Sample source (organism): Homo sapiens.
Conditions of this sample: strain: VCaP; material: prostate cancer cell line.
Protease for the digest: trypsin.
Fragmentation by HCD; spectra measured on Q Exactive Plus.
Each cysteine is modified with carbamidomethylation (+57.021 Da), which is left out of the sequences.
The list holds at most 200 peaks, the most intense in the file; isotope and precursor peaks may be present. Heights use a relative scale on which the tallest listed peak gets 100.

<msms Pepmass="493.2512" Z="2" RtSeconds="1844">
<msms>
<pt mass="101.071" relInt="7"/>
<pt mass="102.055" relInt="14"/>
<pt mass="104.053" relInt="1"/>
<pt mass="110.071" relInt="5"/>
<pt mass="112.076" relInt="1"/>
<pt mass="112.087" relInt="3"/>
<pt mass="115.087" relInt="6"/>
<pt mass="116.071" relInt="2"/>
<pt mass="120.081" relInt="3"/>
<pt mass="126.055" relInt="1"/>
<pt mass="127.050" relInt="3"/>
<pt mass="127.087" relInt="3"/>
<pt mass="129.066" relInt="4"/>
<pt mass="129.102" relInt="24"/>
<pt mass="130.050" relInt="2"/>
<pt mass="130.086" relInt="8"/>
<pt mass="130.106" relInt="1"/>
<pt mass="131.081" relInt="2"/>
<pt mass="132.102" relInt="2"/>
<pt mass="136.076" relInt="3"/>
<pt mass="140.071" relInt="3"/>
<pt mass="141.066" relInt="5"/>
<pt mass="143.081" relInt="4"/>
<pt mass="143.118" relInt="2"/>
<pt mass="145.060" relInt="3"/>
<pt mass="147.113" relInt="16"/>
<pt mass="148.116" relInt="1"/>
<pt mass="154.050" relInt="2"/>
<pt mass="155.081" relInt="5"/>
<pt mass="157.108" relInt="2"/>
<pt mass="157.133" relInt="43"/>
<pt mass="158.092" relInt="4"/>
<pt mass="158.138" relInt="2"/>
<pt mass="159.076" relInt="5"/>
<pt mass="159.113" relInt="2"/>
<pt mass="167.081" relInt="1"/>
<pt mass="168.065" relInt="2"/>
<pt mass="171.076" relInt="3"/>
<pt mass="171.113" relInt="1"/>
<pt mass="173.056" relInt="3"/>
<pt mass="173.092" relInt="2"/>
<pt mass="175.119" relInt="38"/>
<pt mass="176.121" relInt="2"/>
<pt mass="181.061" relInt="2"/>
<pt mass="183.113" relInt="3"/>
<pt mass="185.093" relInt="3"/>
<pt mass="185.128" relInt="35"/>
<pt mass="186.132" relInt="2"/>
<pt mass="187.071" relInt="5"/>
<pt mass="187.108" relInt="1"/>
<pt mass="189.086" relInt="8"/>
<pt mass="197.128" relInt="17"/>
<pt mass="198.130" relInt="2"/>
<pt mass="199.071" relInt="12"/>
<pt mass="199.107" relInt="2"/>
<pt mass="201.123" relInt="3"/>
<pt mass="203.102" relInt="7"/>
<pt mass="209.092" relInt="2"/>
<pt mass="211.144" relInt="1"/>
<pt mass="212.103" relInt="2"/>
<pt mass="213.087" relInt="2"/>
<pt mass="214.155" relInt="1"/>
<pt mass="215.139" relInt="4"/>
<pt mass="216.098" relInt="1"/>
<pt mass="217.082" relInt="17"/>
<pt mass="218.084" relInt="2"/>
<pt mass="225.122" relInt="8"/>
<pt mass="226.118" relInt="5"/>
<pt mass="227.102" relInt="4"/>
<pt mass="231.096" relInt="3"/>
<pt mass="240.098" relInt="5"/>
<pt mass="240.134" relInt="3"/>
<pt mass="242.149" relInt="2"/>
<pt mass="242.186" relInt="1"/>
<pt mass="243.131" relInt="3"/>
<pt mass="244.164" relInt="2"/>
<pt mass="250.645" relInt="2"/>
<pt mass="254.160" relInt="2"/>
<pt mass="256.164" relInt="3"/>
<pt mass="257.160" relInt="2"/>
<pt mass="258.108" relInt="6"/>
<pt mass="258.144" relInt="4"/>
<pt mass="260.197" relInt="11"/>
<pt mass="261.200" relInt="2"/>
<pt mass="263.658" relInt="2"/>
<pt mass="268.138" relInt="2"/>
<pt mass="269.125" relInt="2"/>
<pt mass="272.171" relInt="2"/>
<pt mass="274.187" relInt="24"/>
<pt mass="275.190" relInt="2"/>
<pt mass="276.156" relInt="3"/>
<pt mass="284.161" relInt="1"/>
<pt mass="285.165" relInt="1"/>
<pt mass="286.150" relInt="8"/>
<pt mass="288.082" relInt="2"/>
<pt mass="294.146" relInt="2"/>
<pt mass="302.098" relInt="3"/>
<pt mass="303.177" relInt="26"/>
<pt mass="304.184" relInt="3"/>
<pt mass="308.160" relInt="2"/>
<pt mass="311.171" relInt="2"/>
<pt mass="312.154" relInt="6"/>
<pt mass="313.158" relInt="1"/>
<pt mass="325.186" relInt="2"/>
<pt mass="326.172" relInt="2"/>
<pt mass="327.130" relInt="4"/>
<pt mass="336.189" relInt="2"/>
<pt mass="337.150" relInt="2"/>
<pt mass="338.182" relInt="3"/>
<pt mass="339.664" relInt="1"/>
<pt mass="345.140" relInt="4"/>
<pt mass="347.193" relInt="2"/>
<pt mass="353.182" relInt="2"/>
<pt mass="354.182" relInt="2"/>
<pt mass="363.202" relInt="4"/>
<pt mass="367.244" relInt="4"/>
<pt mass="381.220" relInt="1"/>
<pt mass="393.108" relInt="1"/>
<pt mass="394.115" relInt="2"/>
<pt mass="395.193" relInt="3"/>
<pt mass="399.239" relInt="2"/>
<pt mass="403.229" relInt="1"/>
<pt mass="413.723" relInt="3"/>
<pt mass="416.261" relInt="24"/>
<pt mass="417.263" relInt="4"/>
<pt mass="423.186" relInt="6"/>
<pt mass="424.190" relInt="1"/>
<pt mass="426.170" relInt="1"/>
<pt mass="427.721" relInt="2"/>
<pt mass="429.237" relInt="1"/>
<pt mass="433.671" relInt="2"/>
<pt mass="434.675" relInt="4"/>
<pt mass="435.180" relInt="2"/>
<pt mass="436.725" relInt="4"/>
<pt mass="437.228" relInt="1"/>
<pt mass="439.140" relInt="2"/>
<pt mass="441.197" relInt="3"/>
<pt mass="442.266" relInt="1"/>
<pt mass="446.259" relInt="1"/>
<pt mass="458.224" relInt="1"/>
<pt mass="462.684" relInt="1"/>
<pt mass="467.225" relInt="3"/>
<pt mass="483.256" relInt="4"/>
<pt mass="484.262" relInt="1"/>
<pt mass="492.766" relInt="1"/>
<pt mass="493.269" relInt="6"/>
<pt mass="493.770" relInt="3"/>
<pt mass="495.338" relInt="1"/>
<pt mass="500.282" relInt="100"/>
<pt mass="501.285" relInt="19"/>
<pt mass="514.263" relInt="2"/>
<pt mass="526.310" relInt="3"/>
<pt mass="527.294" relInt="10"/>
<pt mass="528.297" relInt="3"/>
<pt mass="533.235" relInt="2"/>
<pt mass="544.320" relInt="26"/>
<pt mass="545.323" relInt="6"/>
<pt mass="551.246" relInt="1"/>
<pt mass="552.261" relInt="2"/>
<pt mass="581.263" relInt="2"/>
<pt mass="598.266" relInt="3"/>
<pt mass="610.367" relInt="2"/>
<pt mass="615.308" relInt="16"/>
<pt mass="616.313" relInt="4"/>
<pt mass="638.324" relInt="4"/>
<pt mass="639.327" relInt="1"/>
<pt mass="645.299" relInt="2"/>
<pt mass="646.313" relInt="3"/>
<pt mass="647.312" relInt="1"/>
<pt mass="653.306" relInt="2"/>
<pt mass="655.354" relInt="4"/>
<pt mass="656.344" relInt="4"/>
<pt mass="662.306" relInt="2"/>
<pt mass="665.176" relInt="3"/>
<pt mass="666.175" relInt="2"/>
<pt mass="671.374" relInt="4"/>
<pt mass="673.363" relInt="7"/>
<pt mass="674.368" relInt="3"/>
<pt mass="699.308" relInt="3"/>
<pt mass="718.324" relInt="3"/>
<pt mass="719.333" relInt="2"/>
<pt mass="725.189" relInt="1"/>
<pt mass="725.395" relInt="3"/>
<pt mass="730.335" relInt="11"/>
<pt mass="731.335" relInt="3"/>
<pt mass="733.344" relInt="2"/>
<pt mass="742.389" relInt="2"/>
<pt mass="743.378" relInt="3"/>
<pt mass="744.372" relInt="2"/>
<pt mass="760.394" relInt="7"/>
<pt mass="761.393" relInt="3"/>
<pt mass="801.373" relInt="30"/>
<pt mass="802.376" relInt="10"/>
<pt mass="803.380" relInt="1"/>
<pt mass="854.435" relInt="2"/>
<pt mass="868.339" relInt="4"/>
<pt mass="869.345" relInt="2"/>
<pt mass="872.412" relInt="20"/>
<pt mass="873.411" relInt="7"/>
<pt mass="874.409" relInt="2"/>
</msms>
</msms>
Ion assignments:
m/z 175.119: y1
m/z 274.187: y2
m/z 403.229: y3
m/z 500.282: y4
m/z 250.645: y4++
m/z 615.308: y5
m/z 308.160: y5++
m/z 730.335: y6
m/z 801.373: y7
m/z 872.412: y8
m/z 185.128: b2
m/z 256.164: b3
m/z 157.108: y1-H2O
m/z 158.092: y1-NH3
m/z 257.160: y2-NH3
m/z 483.256: y4-NH3
m/z 353.182: b4-H2O
m/z 157.133: a2
m/z 258.108: internal AAD
m/z 302.098: internal ADD
m/z 326.172: internal PEV
m/z 441.197: internal DPEV
m/z 102.055: imm(E)
m/z 112.087: imm(R-NH3)
m/z 158.138: a2 M+1
m/z 176.121: y1 M+1
m/z 186.132: b2 M+1
m/z 275.190: y2 M+1
m/z 484.262: y4-NH3 M+1
m/z 501.285: y4 M+1
m/z 616.313: y5 M+1
m/z 731.335: y6 M+1
m/z 802.376: y7 M+1
m/z 803.380: y7 M+2
m/z 873.411: y8 M+1
m/z 874.409: y8 M+2
Likeliest peptide: LAADDPEVR
Confidence: 99%
Alternatives: nothing close
Mass error: +0.2 ppm
Bond coverage: 8 of 8
Protein match: Ephrin-A1 (EFNA1, P20827)
Location: 166-174
Organism: Homo sapiens
Precursor neutral mass: 984.488 Da
Stretches of unproven order: none